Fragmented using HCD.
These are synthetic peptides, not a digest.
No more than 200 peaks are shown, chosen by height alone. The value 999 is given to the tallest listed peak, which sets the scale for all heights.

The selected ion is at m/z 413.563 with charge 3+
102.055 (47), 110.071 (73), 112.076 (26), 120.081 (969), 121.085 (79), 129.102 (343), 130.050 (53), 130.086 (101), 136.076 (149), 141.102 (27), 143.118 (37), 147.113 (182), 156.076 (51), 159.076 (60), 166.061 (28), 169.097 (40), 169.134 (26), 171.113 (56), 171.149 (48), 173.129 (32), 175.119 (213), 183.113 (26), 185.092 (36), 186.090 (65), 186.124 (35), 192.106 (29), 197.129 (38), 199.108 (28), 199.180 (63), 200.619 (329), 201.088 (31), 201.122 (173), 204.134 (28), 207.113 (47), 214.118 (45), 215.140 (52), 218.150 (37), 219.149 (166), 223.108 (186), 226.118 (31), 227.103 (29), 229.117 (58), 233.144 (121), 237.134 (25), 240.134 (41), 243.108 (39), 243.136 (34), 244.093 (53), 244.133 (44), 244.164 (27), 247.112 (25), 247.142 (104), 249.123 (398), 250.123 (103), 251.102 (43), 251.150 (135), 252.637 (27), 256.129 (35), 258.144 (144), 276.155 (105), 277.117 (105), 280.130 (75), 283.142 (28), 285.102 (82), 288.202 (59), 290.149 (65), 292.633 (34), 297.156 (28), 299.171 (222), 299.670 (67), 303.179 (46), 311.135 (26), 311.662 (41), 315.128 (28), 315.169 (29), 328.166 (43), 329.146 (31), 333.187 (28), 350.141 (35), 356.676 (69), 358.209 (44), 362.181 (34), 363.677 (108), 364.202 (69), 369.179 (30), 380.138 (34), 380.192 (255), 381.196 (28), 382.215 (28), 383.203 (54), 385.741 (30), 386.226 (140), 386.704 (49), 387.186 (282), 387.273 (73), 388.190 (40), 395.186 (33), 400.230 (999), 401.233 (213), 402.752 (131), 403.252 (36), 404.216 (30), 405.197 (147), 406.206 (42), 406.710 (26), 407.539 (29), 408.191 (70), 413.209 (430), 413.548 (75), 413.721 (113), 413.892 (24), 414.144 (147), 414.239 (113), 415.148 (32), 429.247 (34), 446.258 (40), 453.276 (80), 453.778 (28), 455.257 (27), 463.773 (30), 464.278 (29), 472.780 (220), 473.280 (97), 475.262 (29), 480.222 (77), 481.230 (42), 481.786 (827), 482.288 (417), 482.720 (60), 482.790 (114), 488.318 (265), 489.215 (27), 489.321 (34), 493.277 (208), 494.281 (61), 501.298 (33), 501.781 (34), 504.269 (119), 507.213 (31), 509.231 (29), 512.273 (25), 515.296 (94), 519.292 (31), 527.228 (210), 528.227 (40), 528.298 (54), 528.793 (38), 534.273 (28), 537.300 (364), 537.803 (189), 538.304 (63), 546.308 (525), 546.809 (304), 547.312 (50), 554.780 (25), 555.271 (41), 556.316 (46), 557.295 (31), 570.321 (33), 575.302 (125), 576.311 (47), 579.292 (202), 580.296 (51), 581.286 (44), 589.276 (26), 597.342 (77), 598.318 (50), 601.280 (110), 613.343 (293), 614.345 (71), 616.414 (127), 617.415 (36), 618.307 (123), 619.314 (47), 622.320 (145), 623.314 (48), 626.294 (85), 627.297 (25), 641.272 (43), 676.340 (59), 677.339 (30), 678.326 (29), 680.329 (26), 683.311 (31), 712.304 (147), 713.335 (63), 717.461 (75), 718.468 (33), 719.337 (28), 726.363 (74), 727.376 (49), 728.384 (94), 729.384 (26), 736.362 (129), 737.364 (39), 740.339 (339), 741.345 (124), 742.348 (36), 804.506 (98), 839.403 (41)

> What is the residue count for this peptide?
A total of 11 residues.

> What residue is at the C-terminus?
Arginine (R).

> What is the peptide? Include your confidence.
FEGTSTKTVIR - secure

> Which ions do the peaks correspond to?
  102.055 immonium E
  120.081 immonium F
  121.085 immonium F iso1
  175.119 y1
  249.123 a2
  277.117 b2
  288.202 y2
  387.273 y3
  402.752 y7²⁺
  403.252 y7²⁺ iso1
  453.276 y8²⁺
  453.778 y8²⁺ iso1
  472.780 y9-H2O²⁺
  473.280 y9-H2O²⁺ iso1
  481.786 y9²⁺
  482.288 y9²⁺ iso1
  482.790 y9²⁺ iso2
  488.318 y4
  489.321 y4 iso1
  537.300 y10-H2O²⁺
  537.803 y10-H2O²⁺ iso1
  538.304 y10-H2O²⁺ iso2
  546.308 y10²⁺
  546.809 y10²⁺ iso1
  547.312 y10²⁺ iso2
  616.414 y5
  617.415 y5 iso1
  717.461 y6
  718.468 y6 iso1
  804.506 y7

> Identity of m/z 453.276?
m/z 453.276 represents y8²⁺, namely the last 8 residues (TSTKTVIR), charge 2+.

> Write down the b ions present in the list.
b2.

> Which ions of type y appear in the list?
y1, y2, y3, y4, y5, y6, y7, y8, y9 and y10.